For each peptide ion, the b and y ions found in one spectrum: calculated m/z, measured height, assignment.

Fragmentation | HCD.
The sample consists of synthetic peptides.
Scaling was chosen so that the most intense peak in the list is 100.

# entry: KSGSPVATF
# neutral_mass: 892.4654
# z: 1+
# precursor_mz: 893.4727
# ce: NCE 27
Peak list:
1. 267.134[3%] = y2
2. 338.171[6%] = y3
3. 360.188[17%] = b4
4. 457.241[4%] = b5
5. 534.292[84%] = y5
6. 556.309[65%] = b6
7. 621.324[5%] = y6
8. 627.346[100%] = b7
9. 678.346[6%] = y7
10. 728.394[75%] = b8
11. 765.378[11%] = y8
END

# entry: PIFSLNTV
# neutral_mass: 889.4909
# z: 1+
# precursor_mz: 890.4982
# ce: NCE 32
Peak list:
1. 211.144[100%] = b2
2. 333.177[8%] = y3
3. 358.213[57%] = b3
4. 445.245[70%] = b4
5. 558.329[13%] = b5
6. 672.372[27%] = b6
7. 773.419[12%] = b7
END

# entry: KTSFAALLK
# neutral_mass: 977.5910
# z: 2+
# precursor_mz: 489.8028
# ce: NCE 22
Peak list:
1. 147.113[27%] = y1
2. 230.150[9%] = b2
3. 260.197[11%] = y2
4. 317.182[2%] = b3
5. 373.281[2%] = y3
6. 425.755[2%] = y8(2+)
7. 444.318[2%] = y4
8. 464.250[2%] = b4
9. 515.355[9%] = y5
10. 606.325[3%] = b6
11. 662.424[7%] = y6
12. 719.409[15%] = b7
13. 749.456[47%] = y7
14. 832.493[39%] = b8
15. 850.503[100%] = y8
END

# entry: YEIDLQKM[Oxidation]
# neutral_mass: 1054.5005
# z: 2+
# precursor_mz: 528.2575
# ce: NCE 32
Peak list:
1. 166.053[14%] = y1
2. 293.113[100%] = b2
3. 294.148[62%] = y2
4. 406.197[5%] = b3
5. 422.207[17%] = y3
6. 521.224[11%] = b4
7. 535.291[25%] = y4
8. 650.318[48%] = y5
9. 763.402[72%] = y6
10. 892.444[17%] = y7
END

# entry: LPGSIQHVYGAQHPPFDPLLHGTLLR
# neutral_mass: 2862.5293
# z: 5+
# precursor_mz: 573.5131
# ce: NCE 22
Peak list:
1. 211.144[15%] = b2
2. 348.711[19%] = y6(2+)
3. 367.203[15%] = b7(2+)
4. 416.737[19%] = b8(2+)
5. 463.574[8%] = b13(3+)
6. 492.617[77%] = y13(3+)
7. 510.322[100%] = y9(2+)
8. 559.356[15%] = y5
9. 562.298[4%] = b11(2+)
10. 577.298[15%] = b16(3+)
11. 615.641[58%] = b17(3+)
12. 623.676[12%] = y17(3+)
13. 626.328[4%] = b12(2+)
14. 678.030[46%] = y18(3+)
15. 689.896[8%] = y12(2+)
16. 694.857[27%] = b13(2+)
17. 711.053[8%] = y19(3+)
18. 733.399[8%] = b7
19. 738.422[15%] = y13(2+)
20. 1028.026[4%] = b19(2+)
END

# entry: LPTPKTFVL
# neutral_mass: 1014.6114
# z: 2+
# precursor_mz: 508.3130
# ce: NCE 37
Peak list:
1. 132.102[67%] = y1
2. 211.144[45%] = b2
3. 231.170[27%] = y2
4. 312.192[17%] = b3
5. 352.721[7%] = y6(2+)
6. 378.239[1%] = y3
7. 393.231[2%] = b7(2+)
8. 451.771[7%] = y8(2+)
9. 479.286[5%] = y4
10. 537.340[4%] = b5
11. 607.381[15%] = y5
12. 638.387[5%] = b6
13. 704.434[100%] = y6
14. 785.456[17%] = b7
15. 805.482[22%] = y7
16. 884.524[8%] = b8
17. 902.535[6%] = y8
END

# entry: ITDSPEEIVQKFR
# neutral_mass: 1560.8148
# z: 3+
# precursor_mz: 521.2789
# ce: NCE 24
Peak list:
1. 215.139[17%] = b2
2. 322.187[2%] = y2
3. 330.166[2%] = b3
4. 417.198[2%] = b4
5. 450.282[2%] = y3
6. 573.319[30%] = y9(2+)
7. 578.341[3%] = y4
8. 616.835[27%] = y10(2+)
9. 674.349[100%] = y11(2+)
10. 677.409[4%] = y5
11. 724.873[92%] = y12(2+)
12. 772.336[1%] = b7
13. 790.493[2%] = y6
14. 919.536[2%] = y7
15. 1145.631[1%] = y9
END

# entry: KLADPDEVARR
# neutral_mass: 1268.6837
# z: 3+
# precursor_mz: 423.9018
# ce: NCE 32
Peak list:
1. 175.119[7%] = y1
2. 251.166[2%] = y4(2+)
3. 315.688[19%] = y5(2+)
4. 402.257[2%] = y3
5. 421.728[100%] = y7(2+)
6. 428.250[3%] = b4
7. 479.241[3%] = y8(2+)
8. 501.326[2%] = y4
9. 514.760[19%] = y9(2+)
10. 571.302[21%] = y10(2+)
11. 630.368[2%] = y5
12. 745.395[1%] = y6
13. 842.448[2%] = y7
END

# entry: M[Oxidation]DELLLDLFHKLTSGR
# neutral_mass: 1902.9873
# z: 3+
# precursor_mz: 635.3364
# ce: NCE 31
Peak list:
1. 175.119[14%] = y1
2. 263.070[43%] = b2
3. 319.172[6%] = y3
4. 331.203[3%] = y6(2+)
5. 392.112[45%] = b3
6. 399.733[23%] = y7(2+)
7. 420.220[16%] = y4
8. 505.196[15%] = b4
9. 529.809[30%] = y9(2+)
10. 533.304[33%] = y5
11. 587.322[40%] = y10(2+)
12. 618.280[6%] = b5
13. 643.864[86%] = y11(2+)
14. 661.399[32%] = y6
15. 700.406[100%] = y12(2+)
16. 756.948[66%] = y13(2+)
17. 798.458[25%] = y7
18. 821.470[38%] = y14(2+)
19. 846.391[2%] = b7
20. 865.445[2%] = b15(2+)
21. 878.983[18%] = y15(2+)
22. 945.526[16%] = y8
23. 1058.611[6%] = y9
24. 1173.637[9%] = y10
25. 1286.722[4%] = y11
END

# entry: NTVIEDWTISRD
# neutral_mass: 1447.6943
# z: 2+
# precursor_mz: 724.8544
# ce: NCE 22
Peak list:
1. 216.098[61%] = b2
2. 290.146[9%] = y2
3. 315.166[71%] = b3
4. 377.178[31%] = y3
5. 428.250[34%] = b4
6. 490.262[16%] = y4
7. 557.293[10%] = b5
8. 567.775[4%] = y9(2+)
9. 591.310[24%] = y5
10. 617.309[13%] = y10(2+)
11. 658.336[9%] = b11(2+)
12. 667.833[5%] = y11(2+)
13. 672.320[9%] = b6
14. 777.389[17%] = y6
15. 858.399[7%] = b7
16. 892.416[31%] = y7
17. 959.447[4%] = b8
18. 1021.458[71%] = y8
19. 1072.531[3%] = b9
20. 1134.543[100%] = y9
21. 1159.563[2%] = b10
22. 1233.611[36%] = y10
END

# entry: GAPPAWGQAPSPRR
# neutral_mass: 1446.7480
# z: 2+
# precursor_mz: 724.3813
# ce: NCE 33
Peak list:
1. 175.119[16%] = y1
2. 226.119[3%] = b3
3. 527.781[3%] = y9(2+)
4. 611.826[10%] = y11(2+)
5. 660.352[100%] = y12(2+)
6. 868.475[6%] = y8
7. 1054.554[3%] = y9
8. 1222.644[10%] = y11
END

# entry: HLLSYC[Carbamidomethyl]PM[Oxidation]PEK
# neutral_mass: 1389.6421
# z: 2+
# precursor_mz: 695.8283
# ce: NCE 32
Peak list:
1. 147.113[8%] = y1
2. 251.150[100%] = b2
3. 276.155[2%] = y2
4. 364.234[12%] = b3
5. 373.208[38%] = y3
6. 387.684[3%] = b6(2+)
7. 436.210[2%] = b7(2+)
8. 451.266[5%] = b4
9. 520.244[2%] = y4
10. 614.330[4%] = b5
11. 617.296[23%] = y5
12. 774.360[14%] = b6
13. 777.327[7%] = y6
14. 871.413[2%] = b7
15. 940.390[6%] = y7
16. 1018.448[8%] = b8
17. 1027.422[21%] = y8
18. 1140.506[43%] = y9
19. 1244.544[1%] = b10
20. 1253.590[10%] = y10
END